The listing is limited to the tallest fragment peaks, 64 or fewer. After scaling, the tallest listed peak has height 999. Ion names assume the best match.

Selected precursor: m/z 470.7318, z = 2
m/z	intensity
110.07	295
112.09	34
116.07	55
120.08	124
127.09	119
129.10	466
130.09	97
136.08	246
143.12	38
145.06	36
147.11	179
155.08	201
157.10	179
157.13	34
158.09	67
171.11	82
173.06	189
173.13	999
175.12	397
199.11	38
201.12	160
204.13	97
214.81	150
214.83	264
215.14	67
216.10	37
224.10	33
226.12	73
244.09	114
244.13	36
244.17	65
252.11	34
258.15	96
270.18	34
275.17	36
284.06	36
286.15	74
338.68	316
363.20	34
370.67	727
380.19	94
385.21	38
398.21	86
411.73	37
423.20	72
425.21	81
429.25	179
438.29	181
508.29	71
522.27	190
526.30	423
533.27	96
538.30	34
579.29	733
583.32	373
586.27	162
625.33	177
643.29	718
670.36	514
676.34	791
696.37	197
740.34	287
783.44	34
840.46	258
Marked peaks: 112.09: immonium R-17, 136.08: immonium Y, 158.09: y1-17, 173.13: a2, 175.12: y1, 201.12: b2, 270.18: a3, 338.68: y6-64(2+), 370.67: y6(2+), 423.20: y3, 522.27: y4-64, 579.29: y5-64, 586.27: y4, 643.29: y5, 676.34: y6-64, 740.34: y6
Peptide: SLPGYM(ox)TR - 99%
Calculated mass: 939.4484 Da
From protein: Isocitrate dehydrogenase [NAD] subunit beta, mitochondrial (IDH3B, O43837)
Residues: 147-154
Taxon: Homo sapiens
Observed mass: 939.449 Da
Stretches of unproven order: S1-L2, M6-T7
Another precursor seems to contribute: VGLSGPPGAGK, charge 2, m/z 470.27; its peaks: 147.11: y1, 157.10: b2, 204.13: y2, 275.17: y3, 429.25: y5, 526.30: y6, 583.32: y7, 670.36: y8, 840.46: y10

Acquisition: Experimental condition: material: SDS-PAGE gel band of immunoprecipitate; treatment: immunoprecipitation with monoclonal antibody; extract: antibody pull-down, in-gel digest. Proteolytic enzyme: trypsin. Fragmentation technique: HCD.